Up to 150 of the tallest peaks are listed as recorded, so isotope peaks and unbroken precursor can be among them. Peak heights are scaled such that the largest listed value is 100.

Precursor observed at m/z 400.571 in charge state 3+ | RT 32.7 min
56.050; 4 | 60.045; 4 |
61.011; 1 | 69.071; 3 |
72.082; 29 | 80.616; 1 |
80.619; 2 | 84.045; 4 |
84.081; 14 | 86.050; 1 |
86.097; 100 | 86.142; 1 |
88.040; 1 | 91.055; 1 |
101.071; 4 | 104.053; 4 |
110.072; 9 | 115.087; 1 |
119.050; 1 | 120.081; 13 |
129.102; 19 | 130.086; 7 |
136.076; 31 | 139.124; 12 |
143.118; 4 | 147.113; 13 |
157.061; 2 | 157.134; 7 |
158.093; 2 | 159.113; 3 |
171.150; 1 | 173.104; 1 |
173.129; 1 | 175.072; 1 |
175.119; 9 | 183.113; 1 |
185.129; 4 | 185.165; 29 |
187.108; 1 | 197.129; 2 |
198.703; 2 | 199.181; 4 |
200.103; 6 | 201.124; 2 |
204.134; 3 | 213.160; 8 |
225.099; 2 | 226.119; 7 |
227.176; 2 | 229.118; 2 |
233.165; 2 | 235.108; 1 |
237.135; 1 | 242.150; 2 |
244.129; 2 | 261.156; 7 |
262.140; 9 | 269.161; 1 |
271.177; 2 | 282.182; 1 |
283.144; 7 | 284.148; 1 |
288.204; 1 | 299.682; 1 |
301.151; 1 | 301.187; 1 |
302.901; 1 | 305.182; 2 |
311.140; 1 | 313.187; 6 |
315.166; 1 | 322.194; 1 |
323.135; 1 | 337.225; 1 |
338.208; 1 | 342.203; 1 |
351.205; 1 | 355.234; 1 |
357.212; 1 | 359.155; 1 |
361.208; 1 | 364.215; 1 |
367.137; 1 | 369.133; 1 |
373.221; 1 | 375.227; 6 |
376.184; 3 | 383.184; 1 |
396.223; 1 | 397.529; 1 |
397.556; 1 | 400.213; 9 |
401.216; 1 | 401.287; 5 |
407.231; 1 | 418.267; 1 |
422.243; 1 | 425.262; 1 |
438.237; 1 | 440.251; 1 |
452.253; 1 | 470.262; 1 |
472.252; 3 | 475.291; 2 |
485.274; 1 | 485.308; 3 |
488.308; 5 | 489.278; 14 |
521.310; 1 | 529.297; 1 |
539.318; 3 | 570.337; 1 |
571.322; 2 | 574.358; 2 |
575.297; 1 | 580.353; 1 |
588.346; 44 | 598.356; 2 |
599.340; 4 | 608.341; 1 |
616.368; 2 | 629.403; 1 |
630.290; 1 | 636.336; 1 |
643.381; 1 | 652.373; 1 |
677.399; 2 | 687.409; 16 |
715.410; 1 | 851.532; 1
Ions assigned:
y1 +K 147.11
y2 +G 204.13
y3 +T 305.18
y4 +I 418.27
y6 +PQ 643.38
y6++ 322.19
y9++ +VKV 485.31
y1-H2O 129.10
y1-NH3 130.09
y2-NH3 187.11
y4-NH3++ 201.12
y5-NH3 529.30
y6-H2O++ 313.19
b4-H2O 440.25
b5-H2O 539.32
V immonium 72.08
E-H2O immonium 84.05
K-NH3 immonium 84.08
L/I immonium 86.10
Q immonium 101.07
Peptide: ETVKVPQITGK, 99%
Modifications: none; Elemental formula: C53H94N14O17; Monoisotopic mass: 1198.6921 Da; Share of listed intensity explained: 37%; Backbone bonds with an ion: 6 of 10; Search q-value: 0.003; Source protein: PASTA domain protein (FUT82_08320, A0A0B7GVH5); Stretches of unproven order: E1-T2, V3-V5, P6-Q7
Probably co-isolated: IAQLLDK, charge 2, m/z 400.75; its peaks: b2 185.13, y2 262.14, y3 375.23, y4 488.31, y5 616.37, y6 687.41

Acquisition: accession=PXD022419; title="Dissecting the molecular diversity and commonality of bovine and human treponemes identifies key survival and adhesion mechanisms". Conditions of this sample: organism: Treponema phagedenis; material: cell pellet. The sample was digested using trypsin. For these measurements the instrument was Q Exactive.